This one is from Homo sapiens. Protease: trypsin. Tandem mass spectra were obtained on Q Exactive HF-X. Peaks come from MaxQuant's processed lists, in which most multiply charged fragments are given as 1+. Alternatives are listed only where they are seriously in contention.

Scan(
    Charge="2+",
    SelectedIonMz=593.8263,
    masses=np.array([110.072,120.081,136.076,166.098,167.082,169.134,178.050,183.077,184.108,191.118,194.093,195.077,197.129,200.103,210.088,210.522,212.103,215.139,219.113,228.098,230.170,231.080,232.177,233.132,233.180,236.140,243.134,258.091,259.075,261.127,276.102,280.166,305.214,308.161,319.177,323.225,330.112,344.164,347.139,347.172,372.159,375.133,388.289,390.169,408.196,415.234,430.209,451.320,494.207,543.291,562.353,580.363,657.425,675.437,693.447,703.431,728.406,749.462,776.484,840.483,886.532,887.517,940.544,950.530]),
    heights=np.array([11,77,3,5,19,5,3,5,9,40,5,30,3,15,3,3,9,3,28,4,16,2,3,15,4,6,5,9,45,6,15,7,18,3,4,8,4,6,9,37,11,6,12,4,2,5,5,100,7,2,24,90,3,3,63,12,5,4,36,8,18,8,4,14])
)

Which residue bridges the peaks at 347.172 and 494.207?
The difference is 147.035, which corresponds to methionine (M) with oxidation, residue mass 147.035.

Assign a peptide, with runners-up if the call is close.
FAQM(ox)LEK(tmtpro) (99%)

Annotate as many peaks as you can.
451.320 is y1, 580.363 is y2, 693.447 is y3, 840.483 is y4, 219.113 is b2, 347.172 is b3, 494.207 is b4, 562.353 is y2-18, 675.437 is y3-18, 776.484 is y4-64, 950.530 is y5-18, 430.209 is b4-64, 543.291 is b5-64, 191.118 is a2, 319.177 is a3, 200.103 is internal AQ, 215.139 is internal LE-28, 233.132 is internal M(ox)L-28, 243.134 is internal LE, 261.127 is internal M(ox)L, 276.102 is internal QM(ox), 347.139 is internal AQM(ox), 372.159 is internal M(ox)LE-18, 390.169 is internal M(ox)LE, 120.081 is immonium F, 305.214 is cleaved tag

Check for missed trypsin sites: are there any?
Zero missed sites.